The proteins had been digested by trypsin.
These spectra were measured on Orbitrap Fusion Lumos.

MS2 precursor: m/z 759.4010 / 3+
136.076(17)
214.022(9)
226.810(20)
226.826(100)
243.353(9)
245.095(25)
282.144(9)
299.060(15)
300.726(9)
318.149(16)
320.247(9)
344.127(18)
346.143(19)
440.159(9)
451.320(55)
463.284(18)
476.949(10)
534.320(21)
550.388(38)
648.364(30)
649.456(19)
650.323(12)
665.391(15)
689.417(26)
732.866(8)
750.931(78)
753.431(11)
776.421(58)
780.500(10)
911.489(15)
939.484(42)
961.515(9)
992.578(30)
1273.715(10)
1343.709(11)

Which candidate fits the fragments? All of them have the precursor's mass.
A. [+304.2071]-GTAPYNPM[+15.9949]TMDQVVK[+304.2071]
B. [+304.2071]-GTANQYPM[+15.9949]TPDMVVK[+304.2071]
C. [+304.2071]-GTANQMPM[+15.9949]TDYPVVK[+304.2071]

Choice B ([+304.2071]-GTANQYPM[+15.9949]TPDMVVK[+304.2071]).

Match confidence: 99%
Peak identities: 451.320 y1 +K[+304.2071], 550.388 y2 +V, 649.456 y3 +V, 780.500 y4 +M, 992.578 y6 +PD, 463.284 b2 +[+304.2071]-GT, 534.320 b3 +A, 648.364 b4 +N, 776.421 b5 +Q, 939.484 b6 +Y, 1273.715 y9-CH4SO, 911.489 a6, 245.095 int PM[+15.9949], 344.127 int PDM, 346.143 int PM[+15.9949]T, 136.076 imm(Y)